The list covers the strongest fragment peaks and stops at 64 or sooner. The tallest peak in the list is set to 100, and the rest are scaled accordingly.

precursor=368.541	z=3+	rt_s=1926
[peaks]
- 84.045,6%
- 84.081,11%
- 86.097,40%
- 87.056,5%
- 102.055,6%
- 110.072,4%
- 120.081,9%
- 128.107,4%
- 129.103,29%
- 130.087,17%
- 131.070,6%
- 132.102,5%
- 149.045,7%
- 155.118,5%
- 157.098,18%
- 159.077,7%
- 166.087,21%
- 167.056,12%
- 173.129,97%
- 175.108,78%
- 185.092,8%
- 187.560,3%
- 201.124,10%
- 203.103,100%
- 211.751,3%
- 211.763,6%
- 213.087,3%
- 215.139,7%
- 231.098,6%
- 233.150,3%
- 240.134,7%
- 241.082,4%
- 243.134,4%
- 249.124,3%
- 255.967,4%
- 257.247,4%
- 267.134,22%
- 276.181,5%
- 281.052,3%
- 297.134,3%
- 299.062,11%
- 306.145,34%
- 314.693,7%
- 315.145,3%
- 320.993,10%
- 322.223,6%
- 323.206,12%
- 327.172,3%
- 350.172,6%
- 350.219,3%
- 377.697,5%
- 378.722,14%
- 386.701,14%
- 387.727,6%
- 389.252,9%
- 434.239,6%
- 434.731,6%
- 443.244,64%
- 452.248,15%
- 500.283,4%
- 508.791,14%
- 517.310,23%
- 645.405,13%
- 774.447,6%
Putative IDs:
1) SLEEKQRTL - 99%
Modifications: none
Elemental formula: C46H82N14O17
Theoretical neutral mass: 1102.5982 Da
Explained intensity: 42%
Bond coverage: 8 of 8
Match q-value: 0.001
From protein: ESF1 homolog (ESF1, Q9H501)
Measured neutral mass: 1102.601 Da
Order not fixed by the main ion series: none
Peak labels:
immonium E-H2O: 84.05
immonium K-NH3: 84.08
immonium L/I: 86.10
immonium E: 102.06
y1: 132.10
a2: 173.13
b2: 201.12
y2-H2O: 215.14
y2: 233.15
y5-NH3^2: 314.69
y5^2: 323.21
y6-H2O^2: 378.72
y6^2: 387.73
y3: 389.25
y7-H2O^2: 443.24
y7^2: 452.25
y4-NH3: 500.28
y8^2: 508.79
y4: 517.31
y5: 645.41
y6: 774.45

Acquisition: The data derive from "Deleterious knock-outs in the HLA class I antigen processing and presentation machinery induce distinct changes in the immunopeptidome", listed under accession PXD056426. The sample material stems from Homo sapiens. Conditions of this sample: strain: HAP1; material: cultured cells; extract: HLA class I immunopeptides (W6/32 immunoprecipitation). Data were acquired on peptides that had not been treated with a protease. MS/MS on Q Exactive HF, fragmentation by HCD.